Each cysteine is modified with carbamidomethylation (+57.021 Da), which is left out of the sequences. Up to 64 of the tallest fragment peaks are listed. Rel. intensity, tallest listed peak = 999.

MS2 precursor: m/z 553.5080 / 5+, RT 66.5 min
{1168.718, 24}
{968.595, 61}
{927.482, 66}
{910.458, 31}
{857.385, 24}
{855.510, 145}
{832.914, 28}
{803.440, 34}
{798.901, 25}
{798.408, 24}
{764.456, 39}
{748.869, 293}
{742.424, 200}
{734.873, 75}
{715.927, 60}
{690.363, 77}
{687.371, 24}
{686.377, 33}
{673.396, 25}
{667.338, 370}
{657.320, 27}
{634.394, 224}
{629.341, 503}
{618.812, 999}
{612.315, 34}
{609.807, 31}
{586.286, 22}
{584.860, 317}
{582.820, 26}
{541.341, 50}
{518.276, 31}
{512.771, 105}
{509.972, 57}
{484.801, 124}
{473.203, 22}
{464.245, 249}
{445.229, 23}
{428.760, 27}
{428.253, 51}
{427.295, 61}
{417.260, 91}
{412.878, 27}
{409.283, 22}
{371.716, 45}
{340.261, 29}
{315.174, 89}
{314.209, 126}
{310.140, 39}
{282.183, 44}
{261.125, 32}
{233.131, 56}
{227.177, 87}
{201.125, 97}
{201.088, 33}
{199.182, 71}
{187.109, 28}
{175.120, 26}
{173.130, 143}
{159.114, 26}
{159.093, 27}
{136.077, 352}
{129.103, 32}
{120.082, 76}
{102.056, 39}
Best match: SLRQNGRDPPDPYVSLLLLPDKNR (prob. 0.99)
PTMs: none
Chemical formula: C121H199N37O37
Calculated monoisotopic mass: 2762.4828 Da
Species: Homo sapiens
Precursor neutral mass: 2762.504 Da
Matched peaks:
{1168.718, 24} [y10]
{968.595, 61} [y8]
{927.482, 66} [b8]
{910.458, 31} [b8-NH3]
{857.385, 24} [n/a]
{855.510, 145} [y7]
{832.914, 28} [b15-H2O²⁺]
{803.440, 34} [n/a]
{798.901, 25} [n/a]
{798.408, 24} [b14²⁺]
{764.456, 39} [y13²⁺]
{748.869, 293} [b13²⁺]
{742.424, 200} [y6]
{734.873, 75} [n/a]
{715.927, 60} [y12²⁺]
{690.363, 77} [n/a]
{687.371, 24} [n/a]
{686.377, 33} [n/a]
{673.396, 25} [int(PYVSLL)]
{667.338, 370} [b12²⁺]
{657.320, 27} [n/a]
{634.394, 224} [y11²⁺]
{629.341, 503} [y5]
{618.812, 999} [b11²⁺]
{612.315, 34} [y5-NH3]
{609.807, 31} [b11-H2O²⁺]
{586.286, 22} [n/a]
{584.860, 317} [y10²⁺]
{582.820, 26} [n/a]
{541.341, 50} [y9²⁺]
{518.276, 31} [n/a]
{512.771, 105} [b9²⁺]
{509.972, 57} [y13³⁺]
{484.801, 124} [y8²⁺]
{473.203, 22} [int(PDPY)]
{464.245, 249} [b8²⁺]
{445.229, 23} [b12³⁺]
{428.760, 27} [n/a]
{428.253, 51} [n/a]
{427.295, 61} [int(SLLL)]
{417.260, 91} [y3]
{412.878, 27} [b11³⁺]
{409.283, 22} [n/a]
{371.716, 45} [y6²⁺]
{340.261, 29} [int(LLL)]
{315.174, 89} [y5²⁺]
{314.209, 126} [int(SLL)]
{310.140, 39} [int(DPP)]
{282.183, 44} [n/a]
{261.125, 32} [int(PY)]
{233.131, 56} [int(PY-CO)]
{227.177, 87} [int(LL)]
{201.125, 97} [b2]
{201.088, 33} [n/a]
{199.182, 71} [int(LL-CO)]
{187.109, 28} [int(VS)]
{175.120, 26} [y1]
{173.130, 143} [a2]
{159.114, 26} [int(VS-CO)]
{159.093, 27} [n/a]
{136.077, 352} [Y immonium]
{129.103, 32} [n/a]
{120.082, 76} [n/a]
{102.056, 39} [n/a]

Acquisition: The sample was prepared from Homo sapiens. Recorded for this sample: extract: whole proteome; method: triplex SILAC (light/medium/heavy), basic reversed-phase fractionation, Q Exactive; silac mix: light DMSO, medium lenalidomide 1 uM, heavy lenalidomide 10 uM; fraction: 20. Cleaved with trypsin. The data were collected using HCD fragmentation.